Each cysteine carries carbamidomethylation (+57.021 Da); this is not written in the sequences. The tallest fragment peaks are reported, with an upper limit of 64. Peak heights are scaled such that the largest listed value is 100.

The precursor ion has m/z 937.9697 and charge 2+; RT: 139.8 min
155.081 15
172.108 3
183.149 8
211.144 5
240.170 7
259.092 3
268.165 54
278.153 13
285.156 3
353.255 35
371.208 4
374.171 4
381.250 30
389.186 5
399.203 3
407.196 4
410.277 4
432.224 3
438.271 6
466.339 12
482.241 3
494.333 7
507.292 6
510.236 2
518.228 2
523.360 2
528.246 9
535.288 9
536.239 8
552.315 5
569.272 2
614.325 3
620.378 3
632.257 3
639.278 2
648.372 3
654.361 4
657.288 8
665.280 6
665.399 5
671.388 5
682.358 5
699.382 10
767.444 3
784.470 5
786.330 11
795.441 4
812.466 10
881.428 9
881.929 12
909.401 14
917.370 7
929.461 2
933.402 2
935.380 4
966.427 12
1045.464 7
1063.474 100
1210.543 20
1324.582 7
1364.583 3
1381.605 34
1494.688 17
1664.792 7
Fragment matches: PG internal (155.081), a2 (183.149), b2 (211.144), a3 (240.170), EE internal (259.092), b3 (268.165), y2 (278.153), LGN internal (285.156), a4 (353.255), PFE internal (374.171), b4 (381.250), y3-H2O (389.186), FPGP internal (399.203), y3 (407.196), LGNF internal (432.224), PGLLG internal (438.271), a5 (466.339), b5 (494.333), y4-H2O (518.228), PGPFE internal (528.246), y4 (536.239), PGLLGN internal (552.315), PFEEE internal (632.257), b7-NH3 (648.372), PGPFEE internal (657.288), y5 (665.280), b7 (665.399), a8 (784.470), b8-NH3 (795.441), b8 (812.466), y16++ (881.428), y16++ isotope (881.929), y7 (909.401), prec-NH3++ (929.461), y8 (966.427), y9-H2O (1045.464), y9 (1063.474), y10 (1210.543), y11 (1324.582), y12-NH3 (1364.583), y12 (1381.605), y13 (1494.688), y15 (1664.792)
Matches:
  LPGLLGNFPGPFEEEMK (high)
Modified residues: none
Theoretical neutral mass: 1873.9284 Da
Precursor error: -1.9 ppm
Matched intensity: 85%
Cleavages seen: 14 of 16
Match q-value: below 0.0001
Protein match: Acid ceramidase (ASAH1, Q13510)
Position in protein: 101-117
Species: Homo sapiens
Precursor neutral mass: 1873.925 Da
Order not fixed by the main ion series: P11-F12, M16-K17

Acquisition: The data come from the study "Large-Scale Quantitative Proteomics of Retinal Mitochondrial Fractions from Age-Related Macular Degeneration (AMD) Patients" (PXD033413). This one is from Homo sapiens. Experimental condition: material: retinal pigment epithelium, organelle-enriched fraction; clinical group: early AMD (Minnesota Grading System stage 2). Digestion of the proteins employed trypsin. The measurements were made on Orbitrap Fusion Lumos.